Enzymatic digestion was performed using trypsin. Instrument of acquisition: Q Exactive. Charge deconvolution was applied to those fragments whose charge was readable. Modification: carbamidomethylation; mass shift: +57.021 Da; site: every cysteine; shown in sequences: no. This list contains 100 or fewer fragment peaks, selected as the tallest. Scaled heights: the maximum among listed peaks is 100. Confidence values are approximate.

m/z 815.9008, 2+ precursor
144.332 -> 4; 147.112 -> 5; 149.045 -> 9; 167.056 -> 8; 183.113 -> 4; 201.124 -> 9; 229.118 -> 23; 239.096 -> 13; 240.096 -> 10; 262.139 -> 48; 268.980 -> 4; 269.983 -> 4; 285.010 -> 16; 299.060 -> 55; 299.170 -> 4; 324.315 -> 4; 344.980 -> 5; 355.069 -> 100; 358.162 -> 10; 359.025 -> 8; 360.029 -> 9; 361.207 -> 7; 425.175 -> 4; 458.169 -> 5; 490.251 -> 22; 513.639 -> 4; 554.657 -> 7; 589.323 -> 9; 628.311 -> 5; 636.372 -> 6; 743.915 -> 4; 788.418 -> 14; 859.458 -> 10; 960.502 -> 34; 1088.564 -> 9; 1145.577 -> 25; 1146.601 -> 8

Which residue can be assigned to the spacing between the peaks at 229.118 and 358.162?
A gap of 129.044 fits glutamate (E), residue mass 129.043.

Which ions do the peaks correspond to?
y1 = 147.11, y2 = 262.14, y3 = 361.21, y4 = 490.25, y5 = 589.32, y7 = 788.42, y8 = 859.46, y9 = 960.50, y11 = 1088.56, y12 = 1145.58, b2 = 229.12, b3 = 358.16, y13-H2O++ = 628.31, a2 = 201.12, internal-AQV = 299.17

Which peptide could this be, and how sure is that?
1. LDEQGGATAAQVEVN(deam)K, secure, 99%